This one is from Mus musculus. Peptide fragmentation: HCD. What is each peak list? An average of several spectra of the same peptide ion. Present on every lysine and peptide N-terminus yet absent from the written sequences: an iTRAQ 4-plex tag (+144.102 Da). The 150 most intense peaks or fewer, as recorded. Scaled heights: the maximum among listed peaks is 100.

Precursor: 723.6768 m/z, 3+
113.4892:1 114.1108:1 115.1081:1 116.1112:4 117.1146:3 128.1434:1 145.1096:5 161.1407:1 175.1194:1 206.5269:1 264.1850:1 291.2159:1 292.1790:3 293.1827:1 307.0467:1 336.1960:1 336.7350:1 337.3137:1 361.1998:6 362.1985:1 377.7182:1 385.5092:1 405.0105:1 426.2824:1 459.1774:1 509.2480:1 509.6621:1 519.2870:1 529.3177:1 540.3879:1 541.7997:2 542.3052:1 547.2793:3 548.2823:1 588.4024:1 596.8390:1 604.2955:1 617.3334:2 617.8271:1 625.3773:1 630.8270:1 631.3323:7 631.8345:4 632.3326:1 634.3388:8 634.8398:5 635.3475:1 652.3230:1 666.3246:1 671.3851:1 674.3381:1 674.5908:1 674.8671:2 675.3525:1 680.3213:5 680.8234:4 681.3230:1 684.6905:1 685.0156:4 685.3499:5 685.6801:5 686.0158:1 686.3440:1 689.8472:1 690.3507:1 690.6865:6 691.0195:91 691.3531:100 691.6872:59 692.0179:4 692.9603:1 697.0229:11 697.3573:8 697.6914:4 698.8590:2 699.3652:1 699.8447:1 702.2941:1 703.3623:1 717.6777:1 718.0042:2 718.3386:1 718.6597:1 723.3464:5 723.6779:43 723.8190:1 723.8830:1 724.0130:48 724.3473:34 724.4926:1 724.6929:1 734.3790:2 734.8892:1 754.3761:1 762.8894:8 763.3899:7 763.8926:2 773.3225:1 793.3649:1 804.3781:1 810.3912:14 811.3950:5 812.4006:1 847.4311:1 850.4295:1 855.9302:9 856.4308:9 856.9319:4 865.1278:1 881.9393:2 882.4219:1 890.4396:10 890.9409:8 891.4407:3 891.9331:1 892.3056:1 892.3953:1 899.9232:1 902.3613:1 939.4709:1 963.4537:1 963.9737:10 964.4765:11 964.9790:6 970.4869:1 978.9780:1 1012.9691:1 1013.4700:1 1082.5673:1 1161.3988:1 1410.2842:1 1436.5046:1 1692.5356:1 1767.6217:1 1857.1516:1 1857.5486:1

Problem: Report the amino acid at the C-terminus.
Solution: R, arginine.

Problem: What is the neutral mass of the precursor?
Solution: 2168.009 Da, which is the difference m/z − 1.00728 multiplied by 3.

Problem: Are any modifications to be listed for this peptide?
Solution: Modified: yes (phosphorylation on S2).

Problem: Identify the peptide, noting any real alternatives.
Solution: {"FS[+79.9663]WGAEGQKPGFGYGGR": 0.99}

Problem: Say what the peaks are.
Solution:
175.1194  y1
509.2480  y5
810.3912  y8
541.7997  y9++
634.3388  y11++
698.8590  y12++
734.3790  y13++
762.8894  y14++
855.9302  y15++
292.1790  b1
459.1774  b2
773.3225  b5
902.3613  b6
680.3213  b9++
793.3649  y8-NH3
690.3507  y12-NH3++
754.3761  y14-NH3++
890.4396  y16-H3PO4++
361.1998  b2-H3PO4
547.2793  b3-H3PO4
604.2955  b4-H3PO4
804.3781  b6-H3PO4
631.3323  b9-H3PO4++
264.1850  a1
691.0195  parent-H3PO4+++
717.6777  parent-H2O+++
723.6779  parent+++
145.1096  intact tag
114.1108  tag reporter
115.1081  tag reporter
116.1112  tag reporter
117.1146  tag reporter
293.1827  b1 isotope
362.1985  b2-H3PO4 isotope
542.3052  y9++ isotope
548.2823  b3-H3PO4 isotope
631.8345  b9-H3PO4++ isotope
632.3326  b9-H3PO4++ 2nd isotope
634.8398  y11++ isotope
635.3475  y11++ 2nd isotope
680.8234  b9++ isotope
681.3230  b9++ 2nd isotope
691.3531  parent-H3PO4+++ isotope
691.6872  parent-H3PO4+++ 2nd isotope
692.0179  parent-H3PO4+++ 3rd isotope
699.3652  y12++ isotope
718.0042  parent-H2O+++ isotope
718.3386  parent-H2O+++ 2nd isotope
724.0130  parent+++ isotope
724.3473  parent+++ 2nd isotope
724.6929  parent+++ 3rd isotope
734.8892  y13++ isotope
763.3899  y14++ isotope
763.8926  y14++ 2nd isotope
811.3950  y8 isotope
812.4006  y8 2nd isotope
856.4308  y15++ isotope
856.9319  y15++ 2nd isotope
890.9409  y16-H3PO4++ isotope
891.4407  y16-H3PO4++ 2nd isotope
891.9331  y16-H3PO4++ 3rd isotope

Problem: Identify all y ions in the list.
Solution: y1, y5, y8, y9, y11, y12, y13, y14 and y15.

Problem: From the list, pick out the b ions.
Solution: b1, b2, b5, b6 and b9.